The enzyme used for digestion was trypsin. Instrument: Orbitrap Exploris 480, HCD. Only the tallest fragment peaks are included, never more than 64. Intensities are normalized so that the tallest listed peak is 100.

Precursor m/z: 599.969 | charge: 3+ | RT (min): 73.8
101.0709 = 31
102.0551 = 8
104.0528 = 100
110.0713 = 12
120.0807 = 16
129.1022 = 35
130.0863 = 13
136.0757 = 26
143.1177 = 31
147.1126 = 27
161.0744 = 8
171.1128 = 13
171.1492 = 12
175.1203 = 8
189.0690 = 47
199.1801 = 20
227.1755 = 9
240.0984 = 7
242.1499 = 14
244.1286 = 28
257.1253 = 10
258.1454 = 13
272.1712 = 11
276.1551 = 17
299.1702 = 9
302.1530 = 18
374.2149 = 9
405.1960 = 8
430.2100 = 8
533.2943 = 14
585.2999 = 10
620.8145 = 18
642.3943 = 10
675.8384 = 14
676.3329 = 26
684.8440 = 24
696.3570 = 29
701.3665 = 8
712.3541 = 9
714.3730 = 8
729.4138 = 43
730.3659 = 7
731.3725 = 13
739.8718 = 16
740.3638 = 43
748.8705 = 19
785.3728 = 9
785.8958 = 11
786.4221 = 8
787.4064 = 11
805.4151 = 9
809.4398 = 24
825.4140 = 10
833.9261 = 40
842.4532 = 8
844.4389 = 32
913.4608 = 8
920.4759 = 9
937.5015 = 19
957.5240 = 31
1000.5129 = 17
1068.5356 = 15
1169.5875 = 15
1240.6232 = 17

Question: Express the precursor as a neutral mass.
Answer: 1796.885 Da, found by subtracting 1.00728 from the m/z and multiplying the difference by 3.

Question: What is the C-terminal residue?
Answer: The residue is lysine (K).

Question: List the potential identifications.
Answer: MGLQQATMQLYKEEK
Confidence in the match: firm, 99%

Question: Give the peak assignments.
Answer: 147.1126 [y1], 276.1551 [y2], 405.1960 [y3], 533.2943 [y4], 696.3570 [y5], 809.4398 [y6], 937.5015 [y7], 1068.5356 [y8], 1169.5875 [y9], 585.2999 [y9^2], 1240.6232 [y10], 620.8145 [y10^2], 684.8440 [y11^2], 748.8705 [y12^2], 805.4151 [y13^2], 833.9261 [y14^2], 189.0690 [b2], 302.1530 [b3], 430.2100 [b4], 129.1022 [y1-H2O], 130.0863 [y1-NH3], 258.1454 [y2-H2O], 920.4759 [y7-NH3], 675.8384 [y11-H2O^2], 676.3329 [y11-NH3^2], 739.8718 [y12-H2O^2], 740.3638 [y12-NH3^2], 825.4140 [y14-NH3^2], 161.0744 [a2], 143.1177 [internal-GL-CO], 171.1128 [internal-GL], 242.1499 [internal-LQ], 257.1253 [internal-QQ], 299.1702 [internal-GLQ], 101.0709 [Q immonium], 102.0551 [E immonium], 104.0528 [M immonium], 136.0757 [Y immonium]
Further peaks fit a co-eluting peptide: SGVLDPEAATLK [z=2] - 244.1286 [b3], 729.4138 [y7], 844.4389 [y8], 957.5240 [y9]